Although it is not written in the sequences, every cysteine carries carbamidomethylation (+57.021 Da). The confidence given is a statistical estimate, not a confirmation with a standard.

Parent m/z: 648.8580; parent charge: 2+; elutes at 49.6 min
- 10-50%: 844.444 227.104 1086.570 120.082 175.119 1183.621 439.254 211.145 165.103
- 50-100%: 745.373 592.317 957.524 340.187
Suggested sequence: IPELVSQAFHR
How sure: 99%
Next best: nothing close
Formula: C59H93N17O16; Error: +2.2 ppm; Matched intensity: 98%; Bonds covered: 6 of 10
Fragment assignments:
120.082: imm. F
175.119: y1
211.145: b2
227.104: int PE
340.187: b3
439.254: int PELV
592.317: y10 2+
745.373: y6
844.444: y7
957.524: y8
1086.570: y9
1183.621: y10

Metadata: The sample material stems from Brucella abortus. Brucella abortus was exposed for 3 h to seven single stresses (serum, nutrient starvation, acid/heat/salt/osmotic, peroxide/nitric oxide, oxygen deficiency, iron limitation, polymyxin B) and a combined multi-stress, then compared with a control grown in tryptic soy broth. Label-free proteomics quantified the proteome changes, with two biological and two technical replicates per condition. Sample details: strain: 104-M; material: cells. The digestion used trypsin. The mass spectrometer used for acquisition was Q Exactive.